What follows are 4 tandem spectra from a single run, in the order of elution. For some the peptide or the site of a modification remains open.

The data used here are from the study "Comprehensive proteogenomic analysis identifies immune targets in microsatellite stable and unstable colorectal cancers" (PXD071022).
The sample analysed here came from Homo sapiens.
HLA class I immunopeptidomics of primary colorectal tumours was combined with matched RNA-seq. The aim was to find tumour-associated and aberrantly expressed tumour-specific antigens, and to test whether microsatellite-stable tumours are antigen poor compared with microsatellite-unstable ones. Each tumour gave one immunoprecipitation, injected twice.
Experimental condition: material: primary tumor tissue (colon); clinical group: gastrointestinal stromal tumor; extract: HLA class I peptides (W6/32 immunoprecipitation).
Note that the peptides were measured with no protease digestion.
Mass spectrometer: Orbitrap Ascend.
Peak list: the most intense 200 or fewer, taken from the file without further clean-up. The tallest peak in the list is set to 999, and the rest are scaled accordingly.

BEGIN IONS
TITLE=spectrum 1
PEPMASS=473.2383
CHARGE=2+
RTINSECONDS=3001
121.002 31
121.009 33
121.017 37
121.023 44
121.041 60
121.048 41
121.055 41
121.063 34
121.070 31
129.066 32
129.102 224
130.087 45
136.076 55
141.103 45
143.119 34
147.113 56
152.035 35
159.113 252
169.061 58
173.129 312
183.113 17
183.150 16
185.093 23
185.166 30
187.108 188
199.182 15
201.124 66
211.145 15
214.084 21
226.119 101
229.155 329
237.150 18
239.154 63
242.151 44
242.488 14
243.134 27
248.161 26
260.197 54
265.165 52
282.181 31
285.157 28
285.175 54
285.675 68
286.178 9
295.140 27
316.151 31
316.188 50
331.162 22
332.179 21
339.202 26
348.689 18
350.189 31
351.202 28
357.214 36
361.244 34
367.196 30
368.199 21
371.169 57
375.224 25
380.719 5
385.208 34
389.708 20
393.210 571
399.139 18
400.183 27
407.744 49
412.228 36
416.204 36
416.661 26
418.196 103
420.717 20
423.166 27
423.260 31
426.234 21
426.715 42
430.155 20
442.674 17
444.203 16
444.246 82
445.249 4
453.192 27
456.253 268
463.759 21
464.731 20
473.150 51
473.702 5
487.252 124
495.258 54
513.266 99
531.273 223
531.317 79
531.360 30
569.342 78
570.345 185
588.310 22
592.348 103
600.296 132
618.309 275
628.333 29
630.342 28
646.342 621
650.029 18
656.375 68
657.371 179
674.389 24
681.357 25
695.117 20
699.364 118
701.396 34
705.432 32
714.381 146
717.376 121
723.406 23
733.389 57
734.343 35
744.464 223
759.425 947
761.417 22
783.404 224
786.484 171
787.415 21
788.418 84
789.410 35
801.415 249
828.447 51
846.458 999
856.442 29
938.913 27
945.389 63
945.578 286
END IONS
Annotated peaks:
  147.113 y1
  260.197 y2
  423.260 y3
  714.381 y6
  801.415 y7
  129.102 y1-18
  130.087 y1-17
  348.689 y6-18^2
  783.404 y7-18
  214.084 b3-18
  136.076 Y immonium
Candidates:
1) GSSGSFYLK, probability 0.90
Bond coverage: 5 of 8
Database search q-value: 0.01
Species: Homo sapiens
Residues whose order the peaks leave open: G1-S2, G4-F6

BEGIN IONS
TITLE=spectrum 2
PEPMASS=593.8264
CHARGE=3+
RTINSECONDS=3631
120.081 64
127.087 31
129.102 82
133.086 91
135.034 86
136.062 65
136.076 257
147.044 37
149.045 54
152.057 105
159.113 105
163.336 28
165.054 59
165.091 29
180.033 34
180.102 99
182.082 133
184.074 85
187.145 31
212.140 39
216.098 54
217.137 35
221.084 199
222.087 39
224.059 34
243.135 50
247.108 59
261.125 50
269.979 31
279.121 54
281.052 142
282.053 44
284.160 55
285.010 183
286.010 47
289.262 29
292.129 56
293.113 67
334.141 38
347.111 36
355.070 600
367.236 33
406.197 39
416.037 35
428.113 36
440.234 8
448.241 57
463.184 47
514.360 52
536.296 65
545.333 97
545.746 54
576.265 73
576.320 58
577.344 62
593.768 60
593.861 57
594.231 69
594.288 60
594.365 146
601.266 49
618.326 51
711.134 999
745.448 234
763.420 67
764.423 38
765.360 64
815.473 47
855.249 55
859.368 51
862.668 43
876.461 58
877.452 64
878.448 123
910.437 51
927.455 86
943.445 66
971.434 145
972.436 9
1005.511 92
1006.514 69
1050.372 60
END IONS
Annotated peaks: -
Candidates: unknown

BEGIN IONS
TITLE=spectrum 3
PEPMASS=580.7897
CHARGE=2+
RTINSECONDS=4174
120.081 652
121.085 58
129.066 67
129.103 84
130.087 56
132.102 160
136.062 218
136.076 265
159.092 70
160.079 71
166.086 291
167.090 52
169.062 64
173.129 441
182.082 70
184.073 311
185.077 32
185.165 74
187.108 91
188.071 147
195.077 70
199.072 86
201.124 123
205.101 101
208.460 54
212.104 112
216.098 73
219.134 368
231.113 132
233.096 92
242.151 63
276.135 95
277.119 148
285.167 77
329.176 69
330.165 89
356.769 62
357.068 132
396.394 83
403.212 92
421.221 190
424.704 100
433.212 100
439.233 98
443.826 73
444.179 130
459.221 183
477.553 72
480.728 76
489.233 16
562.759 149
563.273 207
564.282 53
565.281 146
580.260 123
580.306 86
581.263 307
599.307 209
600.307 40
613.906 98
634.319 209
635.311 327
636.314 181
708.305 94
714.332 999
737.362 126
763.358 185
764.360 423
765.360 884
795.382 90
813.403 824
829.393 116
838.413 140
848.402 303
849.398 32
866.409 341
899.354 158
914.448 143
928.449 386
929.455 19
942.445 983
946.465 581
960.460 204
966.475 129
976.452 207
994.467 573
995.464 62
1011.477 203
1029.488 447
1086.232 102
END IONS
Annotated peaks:
  132.102 y1
  219.134 y2
  285.167 b2
  599.307 b4
  714.332 b5
  813.403 b6
  942.445 b7
  1029.488 b8
  201.124 y2-18
  330.165 y3-18
  795.382 b6-18
  1011.477 b8-18
  914.448 a7
  159.092 W immonium
  600.307 b4+i
Candidates:
1) RQWQDVESL, probability 0.95
Bond coverage: 6 of 8
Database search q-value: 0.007
Species: Homo sapiens
Residues whose order the peaks leave open: R1-Q2, W3-Q4

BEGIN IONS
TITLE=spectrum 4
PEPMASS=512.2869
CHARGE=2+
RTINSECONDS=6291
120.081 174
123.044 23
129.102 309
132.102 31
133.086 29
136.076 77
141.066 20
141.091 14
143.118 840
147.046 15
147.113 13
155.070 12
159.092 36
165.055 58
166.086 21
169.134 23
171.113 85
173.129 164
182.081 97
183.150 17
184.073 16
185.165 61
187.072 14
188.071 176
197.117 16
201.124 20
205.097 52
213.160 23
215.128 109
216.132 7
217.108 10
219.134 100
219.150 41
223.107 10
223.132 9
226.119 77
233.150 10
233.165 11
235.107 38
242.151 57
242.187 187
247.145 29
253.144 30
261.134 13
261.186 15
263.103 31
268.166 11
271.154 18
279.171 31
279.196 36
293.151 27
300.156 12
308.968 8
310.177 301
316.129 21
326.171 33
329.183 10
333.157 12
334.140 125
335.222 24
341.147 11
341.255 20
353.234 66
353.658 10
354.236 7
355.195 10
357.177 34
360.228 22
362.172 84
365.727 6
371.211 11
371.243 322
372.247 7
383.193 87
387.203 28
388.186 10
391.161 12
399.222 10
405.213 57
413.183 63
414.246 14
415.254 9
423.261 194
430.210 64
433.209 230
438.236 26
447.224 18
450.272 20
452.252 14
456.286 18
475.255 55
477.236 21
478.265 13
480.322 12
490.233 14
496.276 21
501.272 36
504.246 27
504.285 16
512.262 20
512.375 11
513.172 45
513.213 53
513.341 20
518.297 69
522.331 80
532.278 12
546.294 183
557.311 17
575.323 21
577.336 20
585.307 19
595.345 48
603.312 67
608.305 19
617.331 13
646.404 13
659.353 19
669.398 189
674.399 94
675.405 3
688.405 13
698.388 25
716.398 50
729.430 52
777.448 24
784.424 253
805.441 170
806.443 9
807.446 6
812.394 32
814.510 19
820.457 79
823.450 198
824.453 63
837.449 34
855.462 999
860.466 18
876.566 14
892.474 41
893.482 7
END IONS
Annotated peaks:
  132.102 y1
  219.134 y2
  823.450 y7
  201.124 b2
  414.246 b4
  674.399 b6
  805.441 b7
  892.474 b8
  173.129 a2
  646.404 a6
  777.448 a7
  120.081 F immonium
  675.405 b6+i
  806.443 b7+i
  807.446 b7+2i
  824.453 y7+i
  893.482 b8+i
Candidates:
1) TVGRFLMSL, probability 0.60